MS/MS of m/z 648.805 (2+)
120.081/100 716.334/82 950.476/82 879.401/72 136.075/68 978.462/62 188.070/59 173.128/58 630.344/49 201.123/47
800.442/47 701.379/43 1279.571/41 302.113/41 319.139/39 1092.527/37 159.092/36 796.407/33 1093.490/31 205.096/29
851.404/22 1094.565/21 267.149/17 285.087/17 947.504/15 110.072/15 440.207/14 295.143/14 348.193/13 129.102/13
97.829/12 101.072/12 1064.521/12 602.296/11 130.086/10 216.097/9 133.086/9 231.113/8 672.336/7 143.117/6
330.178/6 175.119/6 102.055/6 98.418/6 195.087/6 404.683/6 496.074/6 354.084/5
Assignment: not identified

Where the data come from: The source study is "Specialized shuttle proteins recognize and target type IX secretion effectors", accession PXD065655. Taxonomy: Flavobacterium johnsoniae. The sample: strain: CJ1827 (streptomycin-resistant derivative of ATCC 17061); material: cell lysate; medium: Casitone Yeast Extract (CYE); extract: anti-GFP co-immunoprecipitation after DSSO cross-linking. Proteins were cut into peptides with trypsin. The experiment used Q Exactive Plus as its mass spectrometer. Peaks come from MaxQuant's processed lists, in which most multiply charged fragments are given as 1+.